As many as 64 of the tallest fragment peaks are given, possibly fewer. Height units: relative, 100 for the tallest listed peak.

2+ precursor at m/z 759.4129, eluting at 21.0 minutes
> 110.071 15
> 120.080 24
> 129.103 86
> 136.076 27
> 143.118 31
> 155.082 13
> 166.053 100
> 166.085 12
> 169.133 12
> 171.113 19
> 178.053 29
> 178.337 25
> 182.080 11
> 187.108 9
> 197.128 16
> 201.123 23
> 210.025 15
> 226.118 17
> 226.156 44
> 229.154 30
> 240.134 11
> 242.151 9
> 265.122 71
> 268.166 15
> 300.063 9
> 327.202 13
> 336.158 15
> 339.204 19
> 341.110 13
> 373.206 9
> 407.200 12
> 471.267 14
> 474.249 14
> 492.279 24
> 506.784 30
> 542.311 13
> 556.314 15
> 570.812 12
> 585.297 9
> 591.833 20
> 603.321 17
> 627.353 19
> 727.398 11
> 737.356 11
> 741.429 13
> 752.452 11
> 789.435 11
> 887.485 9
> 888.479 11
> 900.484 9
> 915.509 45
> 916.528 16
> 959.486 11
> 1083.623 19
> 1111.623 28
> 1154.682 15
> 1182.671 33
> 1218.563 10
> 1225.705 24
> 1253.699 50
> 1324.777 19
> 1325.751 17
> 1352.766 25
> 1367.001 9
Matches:
1. LGPGASRIYPVAAVM(ox): 0.99
Modified residues: oxidation on M15
Chemical formula: C68H112N18O19S
Monoisotopic mass: 1516.8072 Da
Precursor error: +2.7 ppm
Intensity explained: 54%
Bonds covered: 9 of 14
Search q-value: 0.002
Observed mass: 1516.811 Da
Order not shown by the fragments: L1-G2, G4-I8
Fragment matches:
> 110.071 15 <unknown>
> 120.080 24 <unknown>
> 129.103 86 <unknown>
> 136.076 27 <Y immonium>
> 143.118 31 <a2>
> 155.082 13 <internal GP>
> 166.053 100 <y1>
> 166.085 12 <unknown>
> 169.133 12 <internal PV-CO>
> 171.113 19 <b2>
> 178.053 29 <unknown>
> 178.337 25 <unknown>
> 182.080 11 <unknown>
> 187.108 9 <unknown>
> 197.128 16 <internal PV>
> 201.123 23 <y2-CH4SO>
> 210.025 15 <unknown>
> 226.118 17 <internal PGA>
> 226.156 44 <unknown>
> 229.154 30 <unknown>
> 240.134 11 <unknown>
> 242.151 9 <internal VAA>
> 265.122 71 <y2>
> 268.166 15 <b3>
> 300.063 9 <unknown>
> 327.202 13 <unknown>
> 336.158 15 <y3>
> 339.204 19 <internal PVAA>
> 341.110 13 <unknown>
> 373.206 9 <unknown>
> 407.200 12 <y4>
> 471.267 14 <unknown>
> 474.249 14 <unknown>
> 492.279 24 <unknown>
> 506.784 30 <b10^2>
> 542.311 13 <unknown>
> 556.314 15 <b11^2>
> 570.812 12 <unknown>
> 585.297 9 <unknown>
> 591.833 20 <b12^2>
> 603.321 17 <y6>
> 627.353 19 <b13^2>
> 727.398 11 <unknown>
> 737.356 11 <unknown>
> 741.429 13 <unknown>
> 752.452 11 <b8>
> 789.435 11 <unknown>
> 887.485 9 <unknown>
> 888.479 11 <unknown>
> 900.484 9 <unknown>
> 915.509 45 <b9>
> 916.528 16 <unknown>
> 959.486 11 <unknown>
> 1083.623 19 <unknown>
> 1111.623 28 <b11>
> 1154.682 15 <unknown>
> 1182.671 33 <b12>
> 1218.563 10 <unknown>
> 1225.705 24 <a13>
> 1253.699 50 <b13>
> 1324.777 19 <a14>
> 1325.751 17 <unknown>
> 1352.766 25 <b14>
> 1367.001 9 <unknown>

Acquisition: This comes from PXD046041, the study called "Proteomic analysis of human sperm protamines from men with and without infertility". The sample was obtained from Homo sapiens. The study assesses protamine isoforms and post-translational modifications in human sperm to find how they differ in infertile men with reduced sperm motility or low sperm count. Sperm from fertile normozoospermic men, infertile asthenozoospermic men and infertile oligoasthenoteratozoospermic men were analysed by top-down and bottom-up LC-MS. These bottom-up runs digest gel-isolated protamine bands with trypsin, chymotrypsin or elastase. Experimental condition: material: sperm; extract: acid-extracted protamines, gel bands of protamine 1 and 2. Protein cleavage by chymotrypsin. The peptides were measured on Orbitrap Fusion Lumos.